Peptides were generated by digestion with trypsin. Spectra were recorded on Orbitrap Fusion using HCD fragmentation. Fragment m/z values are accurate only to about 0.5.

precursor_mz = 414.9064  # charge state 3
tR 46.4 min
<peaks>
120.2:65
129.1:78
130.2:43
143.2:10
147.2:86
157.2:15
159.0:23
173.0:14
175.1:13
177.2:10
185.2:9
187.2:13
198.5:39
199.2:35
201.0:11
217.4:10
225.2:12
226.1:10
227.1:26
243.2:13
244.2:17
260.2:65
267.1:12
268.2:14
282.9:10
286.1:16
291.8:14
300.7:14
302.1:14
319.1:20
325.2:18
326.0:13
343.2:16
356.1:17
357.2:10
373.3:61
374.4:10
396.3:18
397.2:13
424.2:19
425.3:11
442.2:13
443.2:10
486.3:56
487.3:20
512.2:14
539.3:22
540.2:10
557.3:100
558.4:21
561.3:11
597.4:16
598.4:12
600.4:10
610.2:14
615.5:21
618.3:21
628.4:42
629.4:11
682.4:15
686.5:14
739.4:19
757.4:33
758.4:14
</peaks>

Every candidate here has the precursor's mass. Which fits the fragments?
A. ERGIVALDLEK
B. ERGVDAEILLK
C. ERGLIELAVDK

Option B.

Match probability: 0.99
Ions assigned:
m/z 129.1: y1-H2O
m/z 147.2: y1
m/z 260.2: y2
m/z 268.2: b2-H2O
m/z 286.1: b2
m/z 325.2: b3-H2O
m/z 343.2: b3
m/z 373.3: y3
m/z 374.4: y3 isotope
m/z 442.2: b4
m/z 486.3: y4
m/z 487.3: y4 isotope
m/z 539.3: b5-H2O
m/z 540.2: b5-H2O isotope
m/z 557.3: b5 or y10^2
m/z 615.5: y5
m/z 628.4: b6
m/z 629.4: b6 isotope
m/z 686.5: y6
m/z 739.4: b7-H2O
m/z 757.4: b7
m/z 758.4: b7 isotope